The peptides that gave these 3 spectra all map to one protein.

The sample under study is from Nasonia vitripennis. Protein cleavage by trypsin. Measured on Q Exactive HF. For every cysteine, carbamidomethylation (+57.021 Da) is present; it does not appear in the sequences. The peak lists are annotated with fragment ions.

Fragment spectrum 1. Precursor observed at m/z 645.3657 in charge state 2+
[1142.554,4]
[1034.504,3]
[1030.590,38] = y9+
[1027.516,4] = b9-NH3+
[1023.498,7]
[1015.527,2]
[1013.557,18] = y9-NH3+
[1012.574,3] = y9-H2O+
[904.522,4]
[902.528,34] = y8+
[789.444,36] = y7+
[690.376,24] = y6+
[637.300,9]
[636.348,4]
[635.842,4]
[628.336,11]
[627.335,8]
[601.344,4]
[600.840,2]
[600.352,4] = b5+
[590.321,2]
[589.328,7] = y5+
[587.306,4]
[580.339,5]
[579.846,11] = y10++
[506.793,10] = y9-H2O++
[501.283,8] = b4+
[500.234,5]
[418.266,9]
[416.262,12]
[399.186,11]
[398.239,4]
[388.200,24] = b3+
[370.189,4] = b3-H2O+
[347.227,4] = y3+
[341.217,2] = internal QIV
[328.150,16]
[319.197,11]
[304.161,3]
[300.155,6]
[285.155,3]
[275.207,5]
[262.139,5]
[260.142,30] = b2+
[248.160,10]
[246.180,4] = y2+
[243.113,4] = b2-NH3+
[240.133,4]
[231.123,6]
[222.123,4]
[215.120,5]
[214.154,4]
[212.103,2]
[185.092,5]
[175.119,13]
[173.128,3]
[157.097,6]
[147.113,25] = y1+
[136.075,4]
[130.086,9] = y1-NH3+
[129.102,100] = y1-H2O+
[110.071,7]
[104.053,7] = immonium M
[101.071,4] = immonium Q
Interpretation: MKQIVTNQTVK (prob. 99%)

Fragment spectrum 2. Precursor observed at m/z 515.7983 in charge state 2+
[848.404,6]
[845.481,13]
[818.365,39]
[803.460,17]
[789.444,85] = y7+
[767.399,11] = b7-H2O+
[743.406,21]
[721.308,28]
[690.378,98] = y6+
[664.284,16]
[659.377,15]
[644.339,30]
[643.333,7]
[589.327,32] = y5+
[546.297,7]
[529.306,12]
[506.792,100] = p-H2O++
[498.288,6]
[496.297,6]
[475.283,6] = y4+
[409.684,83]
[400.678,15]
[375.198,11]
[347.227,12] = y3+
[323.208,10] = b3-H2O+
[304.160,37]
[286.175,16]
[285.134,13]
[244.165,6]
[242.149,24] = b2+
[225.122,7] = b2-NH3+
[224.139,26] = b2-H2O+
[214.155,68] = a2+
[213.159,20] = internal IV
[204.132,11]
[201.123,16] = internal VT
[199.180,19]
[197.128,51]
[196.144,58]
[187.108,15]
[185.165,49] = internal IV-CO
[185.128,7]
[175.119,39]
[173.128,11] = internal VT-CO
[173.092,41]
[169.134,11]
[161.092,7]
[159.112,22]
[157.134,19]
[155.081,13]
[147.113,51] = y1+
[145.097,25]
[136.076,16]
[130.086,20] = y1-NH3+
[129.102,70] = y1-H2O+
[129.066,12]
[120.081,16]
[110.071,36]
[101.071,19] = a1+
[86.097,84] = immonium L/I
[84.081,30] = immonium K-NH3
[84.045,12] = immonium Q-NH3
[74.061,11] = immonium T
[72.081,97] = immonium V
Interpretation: QIVTNQTVK (prob. 99%)

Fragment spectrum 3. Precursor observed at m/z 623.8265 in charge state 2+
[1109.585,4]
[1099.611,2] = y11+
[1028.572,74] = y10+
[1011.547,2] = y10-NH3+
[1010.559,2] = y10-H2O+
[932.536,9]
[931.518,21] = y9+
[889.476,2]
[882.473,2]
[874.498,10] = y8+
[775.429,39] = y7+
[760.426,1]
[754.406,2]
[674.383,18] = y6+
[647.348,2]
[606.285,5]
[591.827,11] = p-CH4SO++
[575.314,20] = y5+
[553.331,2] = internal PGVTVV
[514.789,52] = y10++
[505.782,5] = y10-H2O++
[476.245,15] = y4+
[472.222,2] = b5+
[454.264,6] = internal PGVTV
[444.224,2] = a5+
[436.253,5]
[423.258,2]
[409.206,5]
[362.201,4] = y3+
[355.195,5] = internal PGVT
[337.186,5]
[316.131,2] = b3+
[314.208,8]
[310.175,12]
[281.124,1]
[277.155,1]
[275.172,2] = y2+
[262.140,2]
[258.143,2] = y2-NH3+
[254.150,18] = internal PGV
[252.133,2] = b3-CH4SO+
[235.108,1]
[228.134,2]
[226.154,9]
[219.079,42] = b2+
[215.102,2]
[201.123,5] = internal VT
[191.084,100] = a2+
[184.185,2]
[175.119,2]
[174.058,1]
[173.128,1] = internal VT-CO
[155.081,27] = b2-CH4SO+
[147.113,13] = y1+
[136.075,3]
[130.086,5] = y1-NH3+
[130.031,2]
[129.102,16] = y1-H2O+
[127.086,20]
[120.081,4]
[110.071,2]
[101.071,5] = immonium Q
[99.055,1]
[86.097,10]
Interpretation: M[Oxidation]APGVTVVNSQK (prob. 99%)

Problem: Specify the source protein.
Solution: Large ribosomal subunit protein uL6 (A0A7M7TBN8).

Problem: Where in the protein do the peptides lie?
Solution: MKQIVTNQTVK (1-11), QIVTNQTVK (3-11), MAPGVTVVNSQK (126-137).

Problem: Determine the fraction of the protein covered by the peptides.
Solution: Sequence coverage: 23/190 residues, 12%.